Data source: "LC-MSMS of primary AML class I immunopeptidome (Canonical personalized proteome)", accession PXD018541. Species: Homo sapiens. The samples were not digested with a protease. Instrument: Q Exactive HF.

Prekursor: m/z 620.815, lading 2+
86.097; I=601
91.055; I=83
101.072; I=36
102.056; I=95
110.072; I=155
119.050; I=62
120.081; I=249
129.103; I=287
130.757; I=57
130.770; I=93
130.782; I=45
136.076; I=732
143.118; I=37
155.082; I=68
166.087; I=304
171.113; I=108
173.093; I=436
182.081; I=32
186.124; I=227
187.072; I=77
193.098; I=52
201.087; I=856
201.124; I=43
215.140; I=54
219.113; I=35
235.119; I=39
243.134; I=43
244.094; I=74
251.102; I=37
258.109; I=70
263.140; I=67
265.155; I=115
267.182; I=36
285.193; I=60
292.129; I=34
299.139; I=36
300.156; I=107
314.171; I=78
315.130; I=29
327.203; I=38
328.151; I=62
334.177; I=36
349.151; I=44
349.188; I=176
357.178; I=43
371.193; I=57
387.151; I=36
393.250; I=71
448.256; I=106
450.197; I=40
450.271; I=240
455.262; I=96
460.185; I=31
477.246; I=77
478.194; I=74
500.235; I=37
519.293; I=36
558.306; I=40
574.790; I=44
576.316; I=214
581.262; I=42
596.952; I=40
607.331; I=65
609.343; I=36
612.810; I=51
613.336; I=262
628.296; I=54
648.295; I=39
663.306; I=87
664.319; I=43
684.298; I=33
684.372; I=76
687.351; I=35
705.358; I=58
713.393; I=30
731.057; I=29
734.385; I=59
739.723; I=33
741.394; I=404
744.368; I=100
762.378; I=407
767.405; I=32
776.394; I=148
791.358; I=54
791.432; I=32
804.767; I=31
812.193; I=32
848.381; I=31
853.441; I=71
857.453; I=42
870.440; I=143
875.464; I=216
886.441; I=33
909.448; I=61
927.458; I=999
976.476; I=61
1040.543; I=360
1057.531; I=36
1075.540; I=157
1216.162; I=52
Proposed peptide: AEIGEGAYGKVF 0.99
Calculated mass: 1239.6136 Da; Precursor neutral mass: 1239.615 Da; Stretches of unproven order: A1-E2
Fragment assignments: y1 (166.09) | y2 (265.16) | y3 (393.25) | y4 (450.27) | y5 (613.34) | y6 (684.37) | y7 (741.39) | y8 (870.44) | y9 (927.46) | y10 (1040.54) | b2 (201.09) | b3 (314.17) | b4 (371.19) | b5 (500.24) | b7 (628.30) | b8 (791.36) | b9 (848.38) | b10 (976.48) | b11 (1075.54) | y6-NH3++ (334.18) | y9-H2O (909.45) | b11-H2O (1057.53) | a2 (173.09) | internal IG-CO (143.12) | internal IG (171.11) | internal GK (186.12) | internal GE (187.07) | internal EI-CO (215.14) | internal EI (243.13) | internal GEG (244.09) | internal EGA (258.11) | internal GKV (285.19) | internal GAY (292.13) | internal EIG (300.16) | internal GEGA (315.13) | internal GAYG (349.15) | internal YGK (349.19) | internal IGEG (357.18) | internal YGKV (448.26) | L/I immonium (86.10) | E immonium (102.06) | F immonium (120.08) | Y immonium (136.08)